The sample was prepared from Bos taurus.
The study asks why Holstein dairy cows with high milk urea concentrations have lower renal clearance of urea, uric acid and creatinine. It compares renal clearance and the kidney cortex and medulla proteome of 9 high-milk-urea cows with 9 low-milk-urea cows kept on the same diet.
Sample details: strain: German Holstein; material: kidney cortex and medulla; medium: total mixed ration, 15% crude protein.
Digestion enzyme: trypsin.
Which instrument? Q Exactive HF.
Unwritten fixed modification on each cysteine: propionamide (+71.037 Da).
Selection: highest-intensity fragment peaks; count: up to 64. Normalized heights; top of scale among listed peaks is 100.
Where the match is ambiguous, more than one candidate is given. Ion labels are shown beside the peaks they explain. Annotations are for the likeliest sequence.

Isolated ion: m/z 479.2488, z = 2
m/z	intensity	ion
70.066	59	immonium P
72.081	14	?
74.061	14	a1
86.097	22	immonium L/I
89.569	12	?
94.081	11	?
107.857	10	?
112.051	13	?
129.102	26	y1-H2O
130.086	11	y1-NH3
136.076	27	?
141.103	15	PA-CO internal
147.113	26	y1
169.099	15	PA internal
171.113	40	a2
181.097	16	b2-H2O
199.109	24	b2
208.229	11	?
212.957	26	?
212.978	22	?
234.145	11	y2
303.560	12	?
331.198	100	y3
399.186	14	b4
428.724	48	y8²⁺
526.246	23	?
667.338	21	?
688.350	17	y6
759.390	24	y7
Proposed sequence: TPAEIDPSK
Confidence in the match: confident
Alternatives: none close
Calculated mass: 956.4815 Da
Bonds covered: 7 of 8
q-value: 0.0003
Measured neutral mass: 956.483 Da
Cleavage: one end was not made by the enzyme